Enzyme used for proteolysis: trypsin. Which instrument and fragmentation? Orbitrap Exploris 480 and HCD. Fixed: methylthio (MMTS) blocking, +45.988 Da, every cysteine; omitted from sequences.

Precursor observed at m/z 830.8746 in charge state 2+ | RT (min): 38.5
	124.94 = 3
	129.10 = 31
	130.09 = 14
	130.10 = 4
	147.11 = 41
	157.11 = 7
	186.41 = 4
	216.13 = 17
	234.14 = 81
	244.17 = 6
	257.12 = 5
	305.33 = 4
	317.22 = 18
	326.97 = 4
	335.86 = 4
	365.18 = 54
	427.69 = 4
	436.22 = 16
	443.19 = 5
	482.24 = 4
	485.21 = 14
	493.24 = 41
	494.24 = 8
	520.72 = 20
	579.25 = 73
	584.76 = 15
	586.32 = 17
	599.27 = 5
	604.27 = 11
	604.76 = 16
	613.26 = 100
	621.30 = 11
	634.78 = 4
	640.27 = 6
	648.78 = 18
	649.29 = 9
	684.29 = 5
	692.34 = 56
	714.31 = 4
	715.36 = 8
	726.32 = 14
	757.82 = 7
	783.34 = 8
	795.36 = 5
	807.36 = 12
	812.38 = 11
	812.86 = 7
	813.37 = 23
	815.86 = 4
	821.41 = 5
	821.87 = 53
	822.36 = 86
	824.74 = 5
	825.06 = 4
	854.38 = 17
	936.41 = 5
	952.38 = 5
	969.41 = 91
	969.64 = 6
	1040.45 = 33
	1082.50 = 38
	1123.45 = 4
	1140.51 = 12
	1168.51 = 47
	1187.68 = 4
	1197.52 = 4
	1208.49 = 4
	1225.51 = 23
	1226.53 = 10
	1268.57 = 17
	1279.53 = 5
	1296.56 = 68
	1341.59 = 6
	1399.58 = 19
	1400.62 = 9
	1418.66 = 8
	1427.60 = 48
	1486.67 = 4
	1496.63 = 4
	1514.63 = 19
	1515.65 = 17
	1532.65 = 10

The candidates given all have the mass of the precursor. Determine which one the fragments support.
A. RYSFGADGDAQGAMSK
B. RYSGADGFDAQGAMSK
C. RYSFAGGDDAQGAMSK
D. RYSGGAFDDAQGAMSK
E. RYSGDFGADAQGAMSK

E. For the b and y ions, the match counts are 25 for A, 27 for B, 25 for C, 28 for D and 31 for E.

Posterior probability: 99%
Annotation:
  129.10 y1-H2O+
  130.09 y1-NH3+
  147.11 y1+
  216.13 y2-H2O+
  234.14 y2+
  257.12 internal AQG
  365.18 y3+
  427.69 b8++
  436.22 y4+
  485.21 b9++
  493.24 y5+
  520.72 b10++
  579.25 b5+
  584.76 b11++
  599.27 y12++
  604.27 y6-NH3+
  604.76 b12-NH3++
  613.26 b12++
  621.30 y6+
  640.27 b13-NH3++
  648.78 b13++
  692.34 y7+
  714.31 b14++
  726.32 b6+
  757.82 b15++
  783.34 b7+
  807.36 y8+
  821.87 precursor-H2O++
  822.36 precursor-NH3++
  854.38 b8+
  952.38 b9-NH3+
  969.41 b9+
  1040.45 b10+
  1082.50 y11+
  1140.51 a11+
  1168.51 b11+
  1197.52 y12+
  1208.49 b12-NH3+
  1225.51 b12+
  1268.57 a13+
  1279.53 b13-NH3+
  1296.56 b13+
  1341.59 y14+
  1427.60 b14+
  1496.63 b15-H2O+
  1514.63 b15+